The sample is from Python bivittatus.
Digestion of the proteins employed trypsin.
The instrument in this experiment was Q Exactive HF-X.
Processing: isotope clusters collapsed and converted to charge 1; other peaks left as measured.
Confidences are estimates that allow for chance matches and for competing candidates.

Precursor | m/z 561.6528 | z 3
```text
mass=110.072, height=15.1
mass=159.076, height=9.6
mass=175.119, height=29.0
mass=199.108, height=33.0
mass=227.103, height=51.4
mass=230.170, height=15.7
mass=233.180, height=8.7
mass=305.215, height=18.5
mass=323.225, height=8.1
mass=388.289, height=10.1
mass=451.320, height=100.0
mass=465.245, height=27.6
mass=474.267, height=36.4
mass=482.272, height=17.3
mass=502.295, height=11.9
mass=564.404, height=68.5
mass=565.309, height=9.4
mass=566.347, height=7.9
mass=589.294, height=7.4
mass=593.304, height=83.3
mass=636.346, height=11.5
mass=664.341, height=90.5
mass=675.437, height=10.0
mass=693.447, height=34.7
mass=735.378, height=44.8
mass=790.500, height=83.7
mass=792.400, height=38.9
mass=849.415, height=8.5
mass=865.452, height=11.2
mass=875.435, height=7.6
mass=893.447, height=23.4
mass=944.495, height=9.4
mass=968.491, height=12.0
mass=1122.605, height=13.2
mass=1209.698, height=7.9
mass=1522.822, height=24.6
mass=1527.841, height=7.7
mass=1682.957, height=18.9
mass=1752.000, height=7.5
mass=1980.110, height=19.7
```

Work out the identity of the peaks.
y1 (451.32), y2 (564.40), y3 (693.45), y4 (790.50), b1 (465.25), b2 (593.30), b3 (664.34), b4 (735.38), b5 (792.40), b6 (893.45), y3-H2O (675.44), b6-H2O (875.44), a2 (565.31), a3 (636.35), a6 (865.45), internal-GT (159.08), internal-TP (199.11), internal-PE (227.10), cleaved tag (305.22)

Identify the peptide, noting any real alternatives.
{"[+304.2071]-C[+57.0215]QAAGTPEIK[+304.2071]": "high"}

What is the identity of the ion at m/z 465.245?
The peak at m/z 465.245 belongs to b1, i.e. the first residue (C), charge 1+.

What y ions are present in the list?
y1, y2, y3 and y4.

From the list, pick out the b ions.
b1, b2, b3, b4, b5 and b6.

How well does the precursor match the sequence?
The error is +2.8 ppm, given a calculated m/z of 561.6512.